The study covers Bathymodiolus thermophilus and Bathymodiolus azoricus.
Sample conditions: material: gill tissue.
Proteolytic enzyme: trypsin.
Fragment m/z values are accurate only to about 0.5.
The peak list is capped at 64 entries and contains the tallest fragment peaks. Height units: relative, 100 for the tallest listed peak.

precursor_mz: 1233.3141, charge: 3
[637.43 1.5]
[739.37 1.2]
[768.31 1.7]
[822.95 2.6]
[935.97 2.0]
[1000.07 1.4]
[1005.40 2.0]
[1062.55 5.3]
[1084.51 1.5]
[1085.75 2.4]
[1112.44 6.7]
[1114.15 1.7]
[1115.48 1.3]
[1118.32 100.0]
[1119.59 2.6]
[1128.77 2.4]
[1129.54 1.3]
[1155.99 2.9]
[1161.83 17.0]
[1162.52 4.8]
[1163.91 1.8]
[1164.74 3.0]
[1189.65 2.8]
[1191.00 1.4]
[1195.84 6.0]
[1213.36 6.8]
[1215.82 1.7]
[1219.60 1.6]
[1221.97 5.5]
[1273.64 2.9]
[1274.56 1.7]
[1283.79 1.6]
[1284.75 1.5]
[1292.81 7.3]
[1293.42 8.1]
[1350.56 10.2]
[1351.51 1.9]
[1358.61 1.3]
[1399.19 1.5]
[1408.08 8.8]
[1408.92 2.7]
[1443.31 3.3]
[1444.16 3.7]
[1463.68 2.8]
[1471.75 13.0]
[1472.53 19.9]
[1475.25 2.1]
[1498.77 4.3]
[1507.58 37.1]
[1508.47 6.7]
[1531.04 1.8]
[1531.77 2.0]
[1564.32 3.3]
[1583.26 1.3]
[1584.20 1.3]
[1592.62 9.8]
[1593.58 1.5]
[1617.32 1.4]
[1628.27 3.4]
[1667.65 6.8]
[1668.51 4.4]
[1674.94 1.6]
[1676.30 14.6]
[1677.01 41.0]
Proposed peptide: NTMPAGIAGADDEKASGIELIITRPLGGAQLTANFGK
Confidence in the match: secure
PTMs: none
Molecular formula: C160H265N45O53S
Monoisotopic mass: 3696.9145 Da
Share of listed intensity explained: 56%
Cleavages seen: 11 of 36
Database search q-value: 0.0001
Neutral mass: 3696.920 Da
Assigned peaks: 1273.64 -> y13, 1128.77 -> y22++, 1292.81 -> y25++, 1350.56 -> y26++, 1408.08 -> y27++, 1443.31 -> y28++, 1471.75 -> y29++, 1507.58 -> y30++, 1005.40 -> y30+++, 1592.62 -> y32++, 1676.30 -> y34++, 1118.32 -> y34+++, 1161.83 -> y35+++, 1213.36 -> b24++, 1119.59 -> y22-H2O++, 1274.56 -> y13 M+1